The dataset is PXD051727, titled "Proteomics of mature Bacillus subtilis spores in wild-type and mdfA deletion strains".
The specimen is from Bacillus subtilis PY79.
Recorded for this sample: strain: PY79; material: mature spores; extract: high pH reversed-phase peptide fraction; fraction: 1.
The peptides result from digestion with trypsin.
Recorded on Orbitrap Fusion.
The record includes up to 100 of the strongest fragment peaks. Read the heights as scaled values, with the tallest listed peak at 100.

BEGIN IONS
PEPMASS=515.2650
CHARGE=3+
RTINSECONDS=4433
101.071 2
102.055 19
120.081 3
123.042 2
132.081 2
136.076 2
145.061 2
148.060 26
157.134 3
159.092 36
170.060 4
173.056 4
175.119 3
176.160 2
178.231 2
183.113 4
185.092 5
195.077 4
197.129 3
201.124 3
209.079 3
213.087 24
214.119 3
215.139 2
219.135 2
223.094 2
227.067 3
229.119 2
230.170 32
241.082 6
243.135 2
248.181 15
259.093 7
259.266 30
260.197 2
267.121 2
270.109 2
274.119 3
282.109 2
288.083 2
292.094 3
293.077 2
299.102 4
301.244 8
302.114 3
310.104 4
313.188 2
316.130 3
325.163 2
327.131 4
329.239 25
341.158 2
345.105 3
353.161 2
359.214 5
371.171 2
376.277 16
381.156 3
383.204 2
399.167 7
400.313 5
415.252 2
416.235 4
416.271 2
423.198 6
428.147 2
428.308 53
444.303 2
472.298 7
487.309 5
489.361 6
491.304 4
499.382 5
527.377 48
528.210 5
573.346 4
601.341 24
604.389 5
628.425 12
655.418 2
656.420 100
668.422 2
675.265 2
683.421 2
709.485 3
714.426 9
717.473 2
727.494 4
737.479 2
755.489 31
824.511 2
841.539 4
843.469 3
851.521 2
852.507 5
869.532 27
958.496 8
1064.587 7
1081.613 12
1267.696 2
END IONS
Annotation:
mz,ion
102.055,immonium E
148.060,y1+
159.092,immonium W
185.092,int PD-CO
201.124,int VE-CO
213.087,int PD
214.119,int VN
229.119,int VE
230.170,whole tag
259.093,y2-H2O+
274.119,int DW-CO
301.244,a1+
302.114,int DW
316.130,int WE
327.131,int NPD
329.239,b1+
399.167,int PDW
400.313,a2+
428.308,b2+
499.382,a3+
527.377,b3+
528.210,int PDWE
628.425,a4+
656.420,b4+
675.265,y5+
727.494,a5+
737.479,b5-H2O+
755.489,b5+
841.539,a6+
851.521,b6-H2O+
852.507,b6-NH3+
869.532,b6+
1064.587,b8-NH3+
1081.613,b8+
1267.696,b9+
Best match: [TMT6plex]-VVVEVNPDWEE
Match probability: 99%
Other contenders: none in contention
Elemental formula: C67[13C]4H107N14[15N]O23
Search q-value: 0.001
Protein's organism: Bacillus subtilis
Order not fixed by the main ion series: P7-D8